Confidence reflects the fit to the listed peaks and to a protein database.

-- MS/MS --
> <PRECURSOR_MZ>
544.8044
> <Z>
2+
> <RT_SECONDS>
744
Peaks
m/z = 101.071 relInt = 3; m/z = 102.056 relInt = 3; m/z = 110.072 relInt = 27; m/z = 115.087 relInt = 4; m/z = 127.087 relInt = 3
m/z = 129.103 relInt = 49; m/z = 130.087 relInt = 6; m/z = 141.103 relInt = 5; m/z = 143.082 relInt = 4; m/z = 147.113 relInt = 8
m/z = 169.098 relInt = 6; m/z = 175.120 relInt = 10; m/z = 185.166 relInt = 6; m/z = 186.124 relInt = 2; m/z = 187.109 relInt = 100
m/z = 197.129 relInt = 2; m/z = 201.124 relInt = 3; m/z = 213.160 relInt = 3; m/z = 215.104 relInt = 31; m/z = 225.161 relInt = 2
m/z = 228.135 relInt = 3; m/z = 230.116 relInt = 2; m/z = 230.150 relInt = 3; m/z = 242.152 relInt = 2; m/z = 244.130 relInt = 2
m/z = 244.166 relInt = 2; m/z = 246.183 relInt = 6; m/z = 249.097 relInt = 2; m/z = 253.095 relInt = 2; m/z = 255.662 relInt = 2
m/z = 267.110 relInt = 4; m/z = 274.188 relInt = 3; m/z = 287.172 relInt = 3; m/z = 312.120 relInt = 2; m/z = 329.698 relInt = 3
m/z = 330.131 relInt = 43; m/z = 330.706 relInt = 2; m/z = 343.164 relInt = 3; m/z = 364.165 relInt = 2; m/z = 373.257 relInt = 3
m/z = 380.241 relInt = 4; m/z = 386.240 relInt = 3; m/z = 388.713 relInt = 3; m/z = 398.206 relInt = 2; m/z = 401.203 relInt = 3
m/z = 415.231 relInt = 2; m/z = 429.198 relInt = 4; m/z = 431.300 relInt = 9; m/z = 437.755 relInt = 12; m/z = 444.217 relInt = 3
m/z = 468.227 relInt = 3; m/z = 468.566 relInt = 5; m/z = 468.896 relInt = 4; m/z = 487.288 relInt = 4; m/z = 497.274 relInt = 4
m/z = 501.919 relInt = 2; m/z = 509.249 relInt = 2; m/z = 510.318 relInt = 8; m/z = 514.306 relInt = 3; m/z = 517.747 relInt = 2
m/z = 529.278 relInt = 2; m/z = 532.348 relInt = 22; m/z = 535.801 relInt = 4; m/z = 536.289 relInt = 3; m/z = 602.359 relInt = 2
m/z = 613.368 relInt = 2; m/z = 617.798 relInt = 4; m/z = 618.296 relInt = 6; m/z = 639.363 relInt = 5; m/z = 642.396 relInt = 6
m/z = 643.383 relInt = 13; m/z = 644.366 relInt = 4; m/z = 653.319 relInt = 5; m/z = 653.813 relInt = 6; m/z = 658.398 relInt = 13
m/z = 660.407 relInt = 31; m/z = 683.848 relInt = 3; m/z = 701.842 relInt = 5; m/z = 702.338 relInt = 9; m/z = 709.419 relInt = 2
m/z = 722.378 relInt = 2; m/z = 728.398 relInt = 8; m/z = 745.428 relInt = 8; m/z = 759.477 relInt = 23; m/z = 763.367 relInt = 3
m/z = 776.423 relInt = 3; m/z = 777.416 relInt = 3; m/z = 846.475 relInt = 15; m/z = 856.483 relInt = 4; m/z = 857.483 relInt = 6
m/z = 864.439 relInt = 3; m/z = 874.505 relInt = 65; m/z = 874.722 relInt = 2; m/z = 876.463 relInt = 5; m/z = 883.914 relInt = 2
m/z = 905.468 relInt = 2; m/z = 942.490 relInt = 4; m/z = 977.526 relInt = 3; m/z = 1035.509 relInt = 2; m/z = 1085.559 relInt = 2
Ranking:
1. DVDVQTGKVK, 0.99
Molecular formula: C46H81N13O17
Precursor mass error: +6.3 ppm
Cleavages seen: 8 of 9
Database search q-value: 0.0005
Peptide ends: one end was not made by the enzyme
Stretches of unproven order: G7-K8
Ion assignments: y1 = 147.113, y2 = 246.183, y4 = 431.300, y5 = 532.348, y6 = 660.407, y6++ = 330.706, y7 = 759.477, y7++ = 380.241, y8 = 874.505, y8++ = 437.755, y9++ = 487.288, b2 = 215.104, b3 = 330.131, b4 = 429.198, b9 = 942.490, y1-H2O = 129.103, y1-NH3 = 130.087, y6-H2O = 642.396, y6-NH3 = 643.383, y8-NH3 = 857.483, b3-H2O = 312.120, a2 = 187.109, a4 = 401.203, precursor-H2O++ = 535.801, precursor-NH3++ = 536.289, int(GK) = 186.124, int(VQ) = 228.135, int(QT) = 230.116, int(TGK) = 287.172, int(DVQ) = 343.164, int(TGKV) = 386.240, int(QTGK) = 415.231, immonium Q = 101.071

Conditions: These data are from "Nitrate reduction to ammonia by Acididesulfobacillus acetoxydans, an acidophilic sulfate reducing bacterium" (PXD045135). Origin (species): Acididesulfobacillus acetoxydans. The sample: strain: DSM 29876; material: cells; medium: anoxic basal medium with glycerol and yeast extract; time: mid-exponential phase; treatment: sulfate as electron acceptor (20 mM sulfate). The digest was prepared with trypsin. Instrument used: Orbitrap Exploris 480. Fragmentation used: HCD.